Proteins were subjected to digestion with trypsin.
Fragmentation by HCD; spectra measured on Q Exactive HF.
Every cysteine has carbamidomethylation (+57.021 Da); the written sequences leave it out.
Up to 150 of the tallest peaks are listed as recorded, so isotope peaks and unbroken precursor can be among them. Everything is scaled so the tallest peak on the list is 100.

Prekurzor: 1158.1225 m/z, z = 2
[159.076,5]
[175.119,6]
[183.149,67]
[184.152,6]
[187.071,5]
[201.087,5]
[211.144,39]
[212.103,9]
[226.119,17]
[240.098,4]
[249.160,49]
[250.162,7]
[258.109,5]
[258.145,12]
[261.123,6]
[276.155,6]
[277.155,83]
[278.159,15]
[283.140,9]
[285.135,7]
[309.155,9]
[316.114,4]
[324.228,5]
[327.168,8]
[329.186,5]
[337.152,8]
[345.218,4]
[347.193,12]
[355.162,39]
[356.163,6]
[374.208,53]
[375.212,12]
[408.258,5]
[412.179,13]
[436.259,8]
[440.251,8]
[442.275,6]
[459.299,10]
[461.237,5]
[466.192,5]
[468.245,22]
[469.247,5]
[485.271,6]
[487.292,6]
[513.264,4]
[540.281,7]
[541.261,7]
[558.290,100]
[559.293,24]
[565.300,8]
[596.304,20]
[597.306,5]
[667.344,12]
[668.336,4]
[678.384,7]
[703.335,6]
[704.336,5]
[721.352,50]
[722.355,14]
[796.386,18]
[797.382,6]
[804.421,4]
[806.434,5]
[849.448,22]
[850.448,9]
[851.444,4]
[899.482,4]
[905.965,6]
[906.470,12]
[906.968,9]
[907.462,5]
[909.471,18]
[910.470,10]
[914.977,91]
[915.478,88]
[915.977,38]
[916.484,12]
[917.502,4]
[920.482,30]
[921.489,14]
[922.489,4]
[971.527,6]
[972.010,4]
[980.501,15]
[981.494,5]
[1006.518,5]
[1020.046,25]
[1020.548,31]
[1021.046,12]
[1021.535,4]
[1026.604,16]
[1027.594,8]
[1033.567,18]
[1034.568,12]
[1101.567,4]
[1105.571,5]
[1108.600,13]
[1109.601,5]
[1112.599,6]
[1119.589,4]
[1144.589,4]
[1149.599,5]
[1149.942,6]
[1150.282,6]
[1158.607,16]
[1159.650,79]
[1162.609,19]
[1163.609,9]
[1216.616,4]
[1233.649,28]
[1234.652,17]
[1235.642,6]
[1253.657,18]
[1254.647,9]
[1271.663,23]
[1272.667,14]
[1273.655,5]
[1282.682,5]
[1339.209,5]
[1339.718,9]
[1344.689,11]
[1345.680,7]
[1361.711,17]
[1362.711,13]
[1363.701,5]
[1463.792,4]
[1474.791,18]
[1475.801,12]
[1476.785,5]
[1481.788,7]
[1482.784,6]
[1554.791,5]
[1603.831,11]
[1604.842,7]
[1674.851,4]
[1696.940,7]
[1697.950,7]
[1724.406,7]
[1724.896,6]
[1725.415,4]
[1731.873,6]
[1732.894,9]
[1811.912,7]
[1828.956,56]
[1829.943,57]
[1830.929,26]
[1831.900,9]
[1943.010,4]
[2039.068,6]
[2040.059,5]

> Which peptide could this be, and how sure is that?
LYPLPGAELQAEIAKYPNAEK (99%)

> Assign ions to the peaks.
PL-CO internal = 183.149, PL-CO internal M+1 = 184.152, AE internal = 201.087, PL internal = 211.144, PN internal = 212.103, PGA internal = 226.119, GAE-H2O internal = 240.098, a2 = 249.160, a2 M+1 = 250.162, GAE internal = 258.109, y2-H2O = 258.145, YP internal = 261.123, y2 = 276.155, b2 = 277.155, b2 M+1 = 278.159, PNA internal = 283.140, y3-H2O = 329.186, y3 = 347.193, PGAE internal = 355.162, PGAE internal M+1 = 356.163, b3 = 374.208, b3 M+1 = 375.212, PLPGA internal = 436.259, a4 = 459.299, y4 = 461.237, PGAEL internal = 468.245, PGAEL internal M+1 = 469.247, b4 = 487.292, y5-H2O = 540.281, y5-NH3 = 541.261, y5 = 558.290, y5 M+1 = 559.293, PLPGAE internal = 565.300, PGAELQ internal = 596.304, PGAELQ internal M+1 = 597.306, y6-H2O = 703.335, y6-H2O M+1 = 704.336, y6 = 721.352, y6 M+1 = 722.355, y7 = 849.448, y7 M+1 = 850.448, y7 M+2 = 851.444, y17-H2O++ = 905.965, y17-NH3++ = 906.470, y17-NH3++ M+1 = 906.968, y17-NH3++ M+2 = 907.462, y17++ = 914.977, y17++ M+1 = 915.478, y17++ M+2 = 915.977, y17++ M+3 = 916.484, y8 = 920.482, y8 M+1 = 921.489, y8 M+2 = 922.489, y18++ = 971.527, y19++ = 1020.046, y19++ M+1 = 1020.548, y19++ M+2 = 1021.046, y9 = 1033.567, y9 M+1 = 1034.568, y20++ = 1101.567, parent-NH3++ = 1149.599, y10 = 1162.609, y10 M+1 = 1163.609, y11-NH3 = 1216.616, y11 = 1233.649, y11 M+1 = 1234.652, y12-NH3 = 1344.689, y12 = 1361.711, y12 M+1 = 1362.711, y13 = 1474.791, y13 M+1 = 1475.801, y14 = 1603.831, y14 M+1 = 1604.842, y17-NH3 = 1811.912, y17 = 1828.956, y19 = 2039.068, y19 M+1 = 2040.059

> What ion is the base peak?
The ion y5 gives the peak at m/z 558.290; it corresponds to the last 5 residues (PNAEK), charge 1+.